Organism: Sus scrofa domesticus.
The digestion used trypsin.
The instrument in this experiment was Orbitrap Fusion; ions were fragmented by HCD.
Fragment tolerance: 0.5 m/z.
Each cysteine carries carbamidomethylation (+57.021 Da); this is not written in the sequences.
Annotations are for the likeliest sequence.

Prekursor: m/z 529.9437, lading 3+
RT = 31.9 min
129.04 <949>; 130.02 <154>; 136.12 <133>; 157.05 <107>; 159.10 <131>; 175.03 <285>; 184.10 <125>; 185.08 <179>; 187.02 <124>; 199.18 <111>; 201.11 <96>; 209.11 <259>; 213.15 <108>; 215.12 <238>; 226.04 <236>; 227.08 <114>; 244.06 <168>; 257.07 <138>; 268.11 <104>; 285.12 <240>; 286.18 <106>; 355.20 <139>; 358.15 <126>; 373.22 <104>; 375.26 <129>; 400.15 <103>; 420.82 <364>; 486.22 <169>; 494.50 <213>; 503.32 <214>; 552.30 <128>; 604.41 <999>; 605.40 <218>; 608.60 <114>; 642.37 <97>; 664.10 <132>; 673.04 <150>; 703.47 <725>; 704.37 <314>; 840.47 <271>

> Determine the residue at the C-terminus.
Residue: arginine (R).

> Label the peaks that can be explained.
175.03 y1 +R, 375.26 y3 +SL, 503.32 y4 +Q, 604.41 y5 +T, 703.47 y6 +V, 840.47 y7 +H, 420.82 y7²⁺, 494.50 y8²⁺ +F, 608.60 y10²⁺ +ID, 673.04 y11²⁺ +E, 244.06 b2 +DK, 373.22 b3 +E, 187.02 b3²⁺, 486.22 b4 +I, 157.05 y1-H2O, 358.15 y3-NH3, 226.04 b2-H2O, 355.20 b3-H2O, 605.40 y5 13C, 704.37 y6 13C

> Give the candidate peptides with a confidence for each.
DKEIDFHVTQSLR
Confidence: almost certain

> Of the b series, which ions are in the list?
b2, b3 and b4.